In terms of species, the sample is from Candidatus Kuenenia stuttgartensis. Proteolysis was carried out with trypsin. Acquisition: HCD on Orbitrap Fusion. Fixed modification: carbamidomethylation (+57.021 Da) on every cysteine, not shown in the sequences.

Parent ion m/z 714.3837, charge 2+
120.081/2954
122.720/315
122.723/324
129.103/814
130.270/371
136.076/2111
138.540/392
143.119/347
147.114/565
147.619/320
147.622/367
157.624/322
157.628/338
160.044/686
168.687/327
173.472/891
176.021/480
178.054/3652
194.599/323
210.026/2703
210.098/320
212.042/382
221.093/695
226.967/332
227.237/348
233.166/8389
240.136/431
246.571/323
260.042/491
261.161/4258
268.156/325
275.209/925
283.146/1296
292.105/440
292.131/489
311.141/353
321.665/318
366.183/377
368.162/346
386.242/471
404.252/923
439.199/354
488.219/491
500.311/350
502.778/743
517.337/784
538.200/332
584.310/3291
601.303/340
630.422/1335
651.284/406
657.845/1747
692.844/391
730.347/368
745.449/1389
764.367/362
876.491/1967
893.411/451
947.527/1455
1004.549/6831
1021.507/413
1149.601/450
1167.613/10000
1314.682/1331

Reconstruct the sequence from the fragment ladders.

The 2+ precursor ion, m/z 714.3837, has neutral mass 1426.753 Da.

y ions read from the C-terminal end; the starting point is water plus a proton (19.018):
y1 147.114: +128.096 = K
y2 275.209: +128.095 = K
y3 404.252: +129.043 = E
y4 517.337: +113.085 = L/I
y5 630.422: +113.085 = L/I
y6 745.449: +115.027 = D
y7 876.491: +131.042 = M
y8 947.527: +71.036 = A
y9 1004.549: +57.022 = G
y10 1167.613: +163.064 = Y
y11 1314.682: +147.069 = F
Spacing between the final y ion and MH+: 113.08 = L/I

The peptide that matches is IFYGAMDLIEKK, with a calculated mass of 1426.753 Da. Caveat: nothing in these steps tells L from I.

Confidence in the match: 0.99
Labelled peaks:
* 147.11 = y1
* 275.21 = y2
* 404.25 = y3
* 517.34 = y4
* 630.42 = y5
* 745.45 = y6
* 876.49 = y7
* 947.53 = y8
* 1004.55 = y9
* 502.78 = y9^2
* 1167.61 = y10
* 584.31 = y10^2
* 1314.68 = y11
* 657.85 = y11^2
* 261.16 = b2
* 129.10 = y1-H2O
* 386.24 = y3-H2O
* 500.31 = y4-NH3
* 1149.60 = y10-H2O
* 233.17 = a2
* 221.09 = int(YG)
* 283.15 = int(FY-CO)
* 292.13 = int(YGA)
* 311.14 = int(FY)
* 368.16 = int(FYG)
* 439.20 = int(FYGA)
* 120.08 = imm F
* 136.08 = imm Y